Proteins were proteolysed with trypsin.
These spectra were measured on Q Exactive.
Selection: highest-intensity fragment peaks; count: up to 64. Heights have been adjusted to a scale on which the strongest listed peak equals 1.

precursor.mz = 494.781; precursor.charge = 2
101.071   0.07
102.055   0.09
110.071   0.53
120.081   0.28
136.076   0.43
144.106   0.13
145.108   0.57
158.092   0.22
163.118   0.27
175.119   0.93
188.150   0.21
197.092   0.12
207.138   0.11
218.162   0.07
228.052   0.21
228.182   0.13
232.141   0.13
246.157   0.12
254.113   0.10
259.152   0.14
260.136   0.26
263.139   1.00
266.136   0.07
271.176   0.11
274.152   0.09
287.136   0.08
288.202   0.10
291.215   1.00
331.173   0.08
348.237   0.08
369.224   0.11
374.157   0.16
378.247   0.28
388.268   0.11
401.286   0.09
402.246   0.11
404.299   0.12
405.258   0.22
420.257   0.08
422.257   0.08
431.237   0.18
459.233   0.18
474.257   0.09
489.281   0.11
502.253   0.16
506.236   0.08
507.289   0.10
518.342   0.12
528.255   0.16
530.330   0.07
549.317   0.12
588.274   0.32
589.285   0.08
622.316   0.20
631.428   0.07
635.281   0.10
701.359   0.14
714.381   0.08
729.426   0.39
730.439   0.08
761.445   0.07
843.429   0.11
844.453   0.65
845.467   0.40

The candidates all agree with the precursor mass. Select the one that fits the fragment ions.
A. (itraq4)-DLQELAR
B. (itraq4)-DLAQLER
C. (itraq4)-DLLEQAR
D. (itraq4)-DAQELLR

Chosen: D ((itraq4)-DAQELLR).

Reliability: 0.95
Identified fragments: 175.12 y1; 145.11 cleaved tag; 729.43 y6; 588.27 b4; 260.14 b1; 158.09 y1-NH3; 431.24 a3; 459.23 b3; 701.36 b5; 232.14 a1; 271.18 y2-NH3; 288.20 y2; 102.06 imm E; 401.29 y3; 331.17 b2; 101.07 imm Q; 530.33 y4